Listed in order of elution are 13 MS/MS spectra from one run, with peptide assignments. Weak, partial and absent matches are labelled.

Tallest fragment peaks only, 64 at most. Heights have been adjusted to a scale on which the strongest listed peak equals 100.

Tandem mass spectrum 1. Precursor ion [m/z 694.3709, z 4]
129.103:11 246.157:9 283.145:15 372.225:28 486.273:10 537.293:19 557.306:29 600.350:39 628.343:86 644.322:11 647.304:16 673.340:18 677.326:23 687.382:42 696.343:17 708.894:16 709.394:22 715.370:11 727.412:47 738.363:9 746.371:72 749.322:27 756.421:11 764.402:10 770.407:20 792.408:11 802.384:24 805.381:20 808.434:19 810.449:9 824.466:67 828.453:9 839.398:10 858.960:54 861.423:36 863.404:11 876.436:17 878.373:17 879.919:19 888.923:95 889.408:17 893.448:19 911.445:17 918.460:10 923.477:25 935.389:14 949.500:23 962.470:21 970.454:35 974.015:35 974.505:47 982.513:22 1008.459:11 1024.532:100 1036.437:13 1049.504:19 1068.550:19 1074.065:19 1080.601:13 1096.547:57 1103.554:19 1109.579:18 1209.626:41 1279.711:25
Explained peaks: none made
Ranked matches: unknown
Observed mass: 2773.454 Da

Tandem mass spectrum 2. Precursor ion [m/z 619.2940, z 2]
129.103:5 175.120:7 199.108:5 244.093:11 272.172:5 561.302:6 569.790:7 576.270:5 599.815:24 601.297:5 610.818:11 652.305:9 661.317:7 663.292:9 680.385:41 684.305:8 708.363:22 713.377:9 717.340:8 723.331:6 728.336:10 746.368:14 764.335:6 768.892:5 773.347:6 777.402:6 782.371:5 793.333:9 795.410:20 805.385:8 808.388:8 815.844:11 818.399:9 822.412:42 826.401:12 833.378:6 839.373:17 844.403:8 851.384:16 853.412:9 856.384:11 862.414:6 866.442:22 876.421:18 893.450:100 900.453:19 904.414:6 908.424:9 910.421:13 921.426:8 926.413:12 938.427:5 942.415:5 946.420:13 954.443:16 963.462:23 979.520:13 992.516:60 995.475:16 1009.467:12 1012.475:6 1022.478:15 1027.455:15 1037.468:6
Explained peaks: 175.120 y1, 862.414 y8, 1009.467 y9, 844.403 y8-18
Ranked matches:
1. VEM(ox)SSGDLDLR - less likely, 35%
Observed mass: 1236.573 Da
Likely co-fragmented peptide: DQVANSAFVER, 2+, precursor 618.31. Ions: 244.093 b2, 708.363 y6, 822.412 y7, 833.378 b8, 893.450 y8, 992.516 y9

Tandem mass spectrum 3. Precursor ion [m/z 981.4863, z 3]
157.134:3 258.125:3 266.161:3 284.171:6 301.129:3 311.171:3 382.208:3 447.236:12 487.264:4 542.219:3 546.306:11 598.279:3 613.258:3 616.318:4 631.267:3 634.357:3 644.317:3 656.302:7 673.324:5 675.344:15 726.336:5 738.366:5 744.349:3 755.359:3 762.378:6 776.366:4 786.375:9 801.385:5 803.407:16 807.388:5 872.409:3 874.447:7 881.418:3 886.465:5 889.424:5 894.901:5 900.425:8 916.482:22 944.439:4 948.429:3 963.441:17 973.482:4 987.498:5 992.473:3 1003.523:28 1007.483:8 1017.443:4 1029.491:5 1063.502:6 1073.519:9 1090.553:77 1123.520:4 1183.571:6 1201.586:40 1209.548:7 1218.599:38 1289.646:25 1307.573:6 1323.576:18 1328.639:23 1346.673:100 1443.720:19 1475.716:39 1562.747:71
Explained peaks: none made
Ranked matches: no peptide assigned
Observed mass: 2941.437 Da
Some peaks fit a peptide that may have been co-isolated: AIGSASEGAQSSLQEVYHK, 2+, precursor 981.49. Ions: 284.171 y2, 447.236 y3, 546.306 y4, 675.344 y5, 744.349 b9, 803.407 y6, 872.409 b10, 1003.523 y8, 1090.553 y9, 1289.646 y11, 1346.673 y12, 1475.716 y13, 1562.747 y14

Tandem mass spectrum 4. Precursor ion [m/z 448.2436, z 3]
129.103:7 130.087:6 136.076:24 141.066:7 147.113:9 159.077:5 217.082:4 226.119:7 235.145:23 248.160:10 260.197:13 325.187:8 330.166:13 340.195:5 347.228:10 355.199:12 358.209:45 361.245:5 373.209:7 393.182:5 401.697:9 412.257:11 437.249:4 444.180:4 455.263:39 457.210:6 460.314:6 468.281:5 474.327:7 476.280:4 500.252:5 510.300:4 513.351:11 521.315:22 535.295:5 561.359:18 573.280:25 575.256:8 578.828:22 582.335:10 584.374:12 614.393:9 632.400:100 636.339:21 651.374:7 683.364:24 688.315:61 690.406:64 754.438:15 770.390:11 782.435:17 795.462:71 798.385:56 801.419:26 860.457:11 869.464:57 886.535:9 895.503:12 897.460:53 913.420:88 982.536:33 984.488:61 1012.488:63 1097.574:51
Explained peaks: none made
Ranked matches: no peptide assigned
Observed mass: 1341.709 Da

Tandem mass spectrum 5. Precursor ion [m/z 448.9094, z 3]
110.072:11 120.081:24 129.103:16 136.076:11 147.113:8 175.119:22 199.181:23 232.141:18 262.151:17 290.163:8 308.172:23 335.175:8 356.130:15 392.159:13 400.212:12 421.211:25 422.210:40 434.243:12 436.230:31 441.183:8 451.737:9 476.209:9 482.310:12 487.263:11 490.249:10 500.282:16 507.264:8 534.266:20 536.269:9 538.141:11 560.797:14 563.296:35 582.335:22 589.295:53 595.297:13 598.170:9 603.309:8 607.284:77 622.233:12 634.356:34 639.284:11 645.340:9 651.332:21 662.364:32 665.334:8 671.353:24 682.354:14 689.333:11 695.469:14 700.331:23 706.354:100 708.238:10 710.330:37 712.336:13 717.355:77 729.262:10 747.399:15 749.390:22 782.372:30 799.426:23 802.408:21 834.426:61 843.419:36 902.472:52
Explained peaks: none made
Ranked matches: unknown
Observed mass: 1343.706 Da

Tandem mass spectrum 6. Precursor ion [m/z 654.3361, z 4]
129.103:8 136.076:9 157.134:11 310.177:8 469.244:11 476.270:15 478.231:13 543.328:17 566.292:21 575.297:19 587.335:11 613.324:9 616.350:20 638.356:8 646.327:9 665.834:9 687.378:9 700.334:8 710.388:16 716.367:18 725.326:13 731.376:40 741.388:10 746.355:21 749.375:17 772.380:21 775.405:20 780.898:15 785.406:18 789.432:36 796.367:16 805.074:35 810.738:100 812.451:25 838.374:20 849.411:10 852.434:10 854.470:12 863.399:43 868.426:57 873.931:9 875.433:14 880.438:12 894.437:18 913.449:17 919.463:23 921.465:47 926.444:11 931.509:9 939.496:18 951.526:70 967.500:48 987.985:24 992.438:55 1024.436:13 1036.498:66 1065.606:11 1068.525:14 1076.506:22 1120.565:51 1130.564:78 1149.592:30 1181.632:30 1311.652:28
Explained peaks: 310.177 y2, 700.334 y5, 863.399 y6, 992.438 y7, 746.355 y11^2, 987.985 y15^2, 810.738 y18^3, 129.103 y1-18, 157.134 a2, 136.076 imm(Y)
Ranked matches:
1. AIWLRPKEEIEEKEYNEFYK - more likely than not, 75%
Observed mass: 2613.315 Da

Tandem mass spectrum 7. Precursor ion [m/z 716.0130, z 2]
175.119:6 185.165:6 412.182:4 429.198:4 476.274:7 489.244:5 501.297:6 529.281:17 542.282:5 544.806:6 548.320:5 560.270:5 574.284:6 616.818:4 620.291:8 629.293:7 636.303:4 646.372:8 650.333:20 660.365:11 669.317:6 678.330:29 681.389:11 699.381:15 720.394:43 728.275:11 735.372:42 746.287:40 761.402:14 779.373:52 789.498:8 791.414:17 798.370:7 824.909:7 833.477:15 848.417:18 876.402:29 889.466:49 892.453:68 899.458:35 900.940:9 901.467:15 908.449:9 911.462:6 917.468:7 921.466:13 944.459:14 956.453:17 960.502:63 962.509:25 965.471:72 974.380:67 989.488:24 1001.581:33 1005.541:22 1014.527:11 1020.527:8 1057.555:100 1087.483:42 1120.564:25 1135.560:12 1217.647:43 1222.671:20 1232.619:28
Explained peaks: none made
Ranked matches: unassigned
Observed mass: 1430.011 Da

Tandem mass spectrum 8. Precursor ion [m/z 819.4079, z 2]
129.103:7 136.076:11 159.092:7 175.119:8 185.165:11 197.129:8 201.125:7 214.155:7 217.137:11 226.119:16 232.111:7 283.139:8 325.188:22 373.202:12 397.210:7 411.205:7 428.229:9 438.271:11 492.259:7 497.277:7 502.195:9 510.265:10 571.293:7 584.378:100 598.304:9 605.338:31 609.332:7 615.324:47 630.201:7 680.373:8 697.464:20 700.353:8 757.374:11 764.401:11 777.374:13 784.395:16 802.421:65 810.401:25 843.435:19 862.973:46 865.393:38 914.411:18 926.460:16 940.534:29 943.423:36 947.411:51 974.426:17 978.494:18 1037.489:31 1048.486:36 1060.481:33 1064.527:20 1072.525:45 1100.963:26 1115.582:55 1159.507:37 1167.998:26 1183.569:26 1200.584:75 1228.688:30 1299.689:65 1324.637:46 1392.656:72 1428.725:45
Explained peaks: none made
Ranked matches: unassigned
Observed mass: 1636.801 Da

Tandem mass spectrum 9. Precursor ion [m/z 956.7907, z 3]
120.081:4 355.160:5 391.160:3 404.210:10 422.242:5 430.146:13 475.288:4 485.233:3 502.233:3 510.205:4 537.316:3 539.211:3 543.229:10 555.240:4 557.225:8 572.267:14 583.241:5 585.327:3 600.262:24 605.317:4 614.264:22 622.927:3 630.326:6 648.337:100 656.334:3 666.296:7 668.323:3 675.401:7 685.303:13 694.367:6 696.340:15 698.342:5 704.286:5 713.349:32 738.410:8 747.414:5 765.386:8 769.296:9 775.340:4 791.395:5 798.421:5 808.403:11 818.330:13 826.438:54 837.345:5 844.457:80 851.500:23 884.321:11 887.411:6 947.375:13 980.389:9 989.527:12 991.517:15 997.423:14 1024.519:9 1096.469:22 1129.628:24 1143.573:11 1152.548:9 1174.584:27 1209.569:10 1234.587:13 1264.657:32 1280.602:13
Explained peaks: none made
Ranked matches: unidentified
Observed mass: 2867.350 Da

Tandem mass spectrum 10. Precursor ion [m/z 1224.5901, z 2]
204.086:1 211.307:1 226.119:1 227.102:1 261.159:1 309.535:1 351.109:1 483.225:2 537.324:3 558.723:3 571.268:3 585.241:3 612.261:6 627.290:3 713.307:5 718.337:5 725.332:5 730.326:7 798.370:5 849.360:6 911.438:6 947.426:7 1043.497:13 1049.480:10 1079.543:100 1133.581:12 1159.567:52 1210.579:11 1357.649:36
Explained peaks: none made
Ranked matches: not identified
Observed mass: 2447.166 Da

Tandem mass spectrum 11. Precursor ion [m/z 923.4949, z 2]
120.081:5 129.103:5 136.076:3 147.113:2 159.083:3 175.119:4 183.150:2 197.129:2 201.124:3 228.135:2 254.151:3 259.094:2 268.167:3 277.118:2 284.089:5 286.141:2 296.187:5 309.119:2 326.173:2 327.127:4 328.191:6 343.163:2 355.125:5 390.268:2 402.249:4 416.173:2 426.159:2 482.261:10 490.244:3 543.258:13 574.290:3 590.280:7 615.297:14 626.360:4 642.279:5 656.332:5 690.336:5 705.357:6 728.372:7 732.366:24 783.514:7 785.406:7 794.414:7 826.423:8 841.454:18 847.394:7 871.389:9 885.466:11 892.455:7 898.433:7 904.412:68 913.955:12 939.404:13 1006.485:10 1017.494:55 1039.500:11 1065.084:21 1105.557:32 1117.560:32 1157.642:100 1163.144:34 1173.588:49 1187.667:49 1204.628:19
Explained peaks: none made
Ranked matches: no peptide assigned
Observed mass: 1844.975 Da

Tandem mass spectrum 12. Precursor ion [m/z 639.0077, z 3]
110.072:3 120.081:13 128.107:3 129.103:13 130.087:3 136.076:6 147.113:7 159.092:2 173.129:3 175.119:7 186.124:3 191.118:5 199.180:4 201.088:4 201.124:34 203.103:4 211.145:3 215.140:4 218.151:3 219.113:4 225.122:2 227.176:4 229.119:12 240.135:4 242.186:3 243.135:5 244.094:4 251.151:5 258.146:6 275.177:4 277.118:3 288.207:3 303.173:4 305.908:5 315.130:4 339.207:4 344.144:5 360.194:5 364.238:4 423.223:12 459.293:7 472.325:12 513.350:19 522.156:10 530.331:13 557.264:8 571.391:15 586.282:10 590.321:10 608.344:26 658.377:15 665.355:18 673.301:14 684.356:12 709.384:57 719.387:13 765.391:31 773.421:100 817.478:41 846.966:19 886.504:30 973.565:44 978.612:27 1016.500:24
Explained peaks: 147.113 y1, 218.151 y2, 459.293 y4, 530.331 y5, 773.421 y7, 886.504 y8, 243.135 b2, 129.103 y1-18, 130.087 y1-17, 201.124 y2-17, 225.122 b2-18, 215.140 a2, 240.135 SLG-18 internal, 258.146 SLG internal, 315.130 DQA internal
Ranked matches:
1. LEAETSLGDLLDQALQAK - highly likely, 90%
Monoisotopic mass: 1913.9946 Da; Species: Toxoplasma gondii; Observed mass: 1914.001 Da; Stretches of unproven order: L1-E2, A3-L10, D12-Q13, L15-Q16

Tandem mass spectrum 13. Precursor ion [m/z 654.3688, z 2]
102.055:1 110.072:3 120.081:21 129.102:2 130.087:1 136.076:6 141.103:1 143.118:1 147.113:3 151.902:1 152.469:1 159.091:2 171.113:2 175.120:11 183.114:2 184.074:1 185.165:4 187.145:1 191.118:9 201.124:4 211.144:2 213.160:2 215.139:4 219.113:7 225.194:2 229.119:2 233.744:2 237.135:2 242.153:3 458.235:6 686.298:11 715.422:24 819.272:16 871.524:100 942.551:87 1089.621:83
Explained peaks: 175.120 y1, 715.422 y5, 871.524 y7, 942.551 y8, 1089.621 y9, 219.113 b2, 191.118 a2, 242.153 QL internal, 120.081 imm(F), 159.091 imm(W)
Ranked matches:
1. AFFAGVWQLLR - highly likely, 90%
Monoisotopic mass: 1306.7186 Da; Species: Toxoplasma gondii; Observed mass: 1306.723 Da; Stretches of unproven order: A1-F2, G5-V6, W7-L10

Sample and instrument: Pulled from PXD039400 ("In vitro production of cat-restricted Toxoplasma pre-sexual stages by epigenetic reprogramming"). The study covers Homo sapiens and Toxoplasma gondii RH. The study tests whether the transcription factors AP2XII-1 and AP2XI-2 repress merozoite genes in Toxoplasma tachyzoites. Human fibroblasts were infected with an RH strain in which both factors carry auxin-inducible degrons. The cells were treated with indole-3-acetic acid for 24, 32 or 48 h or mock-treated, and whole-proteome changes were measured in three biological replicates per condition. Experimental condition: strain: RH AP2XII-1 mAID / AP2XI-2 mAID; material: infected human foreskin fibroblast cells; genotype: AP2XII-1 and AP2XI-2 conditional double knockdown (auxin-inducible degron); treatment: indole-3-acetic acid (AP2 depletion); time: 48 h; medium: DMEM with 10% fetal bovine serum. Protease used: trypsin. Data were collected on Q Exactive HF.